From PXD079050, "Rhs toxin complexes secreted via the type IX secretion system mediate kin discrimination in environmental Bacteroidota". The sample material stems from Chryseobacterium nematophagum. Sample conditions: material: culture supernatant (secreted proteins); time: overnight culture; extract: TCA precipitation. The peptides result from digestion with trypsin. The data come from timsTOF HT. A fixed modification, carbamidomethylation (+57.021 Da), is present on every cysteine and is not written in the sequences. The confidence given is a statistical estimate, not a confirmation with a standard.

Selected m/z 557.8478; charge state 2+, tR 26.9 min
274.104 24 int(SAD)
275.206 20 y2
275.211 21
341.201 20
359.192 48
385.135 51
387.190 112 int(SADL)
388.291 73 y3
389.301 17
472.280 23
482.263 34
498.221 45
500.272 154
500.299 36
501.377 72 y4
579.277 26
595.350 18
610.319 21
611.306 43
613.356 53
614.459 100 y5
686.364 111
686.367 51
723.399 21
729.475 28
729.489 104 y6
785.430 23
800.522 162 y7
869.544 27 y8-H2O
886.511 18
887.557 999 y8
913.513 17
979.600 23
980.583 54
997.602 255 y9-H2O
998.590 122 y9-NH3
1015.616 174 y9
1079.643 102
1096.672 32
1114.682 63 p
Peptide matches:
1. VQSADLILKK (0.99)
Modifications: none
Theoretical neutral mass: 1113.6758 Da
Explained intensity: 68%
Bonds covered: 8 of 9
Observed mass: 1113.681 Da
Order not shown by the fragments: none